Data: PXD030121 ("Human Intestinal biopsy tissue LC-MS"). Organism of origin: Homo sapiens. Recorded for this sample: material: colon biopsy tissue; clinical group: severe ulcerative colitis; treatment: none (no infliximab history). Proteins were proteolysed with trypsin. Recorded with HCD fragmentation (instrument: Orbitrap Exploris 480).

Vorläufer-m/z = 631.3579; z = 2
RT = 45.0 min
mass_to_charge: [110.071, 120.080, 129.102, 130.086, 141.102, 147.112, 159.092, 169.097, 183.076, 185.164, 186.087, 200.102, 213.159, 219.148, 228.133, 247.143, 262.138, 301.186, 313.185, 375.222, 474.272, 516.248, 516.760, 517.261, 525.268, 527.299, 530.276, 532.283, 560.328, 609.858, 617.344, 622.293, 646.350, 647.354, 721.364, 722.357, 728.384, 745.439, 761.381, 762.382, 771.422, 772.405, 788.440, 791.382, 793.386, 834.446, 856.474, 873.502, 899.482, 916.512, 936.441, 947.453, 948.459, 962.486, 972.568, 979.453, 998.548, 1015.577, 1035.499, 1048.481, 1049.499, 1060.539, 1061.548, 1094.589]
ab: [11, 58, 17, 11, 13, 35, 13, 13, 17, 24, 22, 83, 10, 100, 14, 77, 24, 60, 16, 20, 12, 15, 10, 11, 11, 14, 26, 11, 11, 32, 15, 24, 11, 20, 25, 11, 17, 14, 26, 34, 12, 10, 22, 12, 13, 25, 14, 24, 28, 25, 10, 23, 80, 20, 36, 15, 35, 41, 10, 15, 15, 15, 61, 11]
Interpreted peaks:
* 120.080 = immonium F
* 129.102 = y1-H2O
* 130.086 = y1-NH3
* 147.112 = y1
* 219.148 = a2
* 247.143 = b2
* 262.138 = y2
* 375.222 = y3
* 474.272 = b4
* 617.344 = y5
* 771.422 = y6-NH3
* 788.440 = y6
* 899.482 = y7-NH3
* 916.512 = y7
* 998.548 = y8-NH3
* 1015.577 = y8
Putative IDs:
* VFVQK(+43.01)EILDK - 90%
Organism: Homo sapiens | Observed mass: 1260.701 Da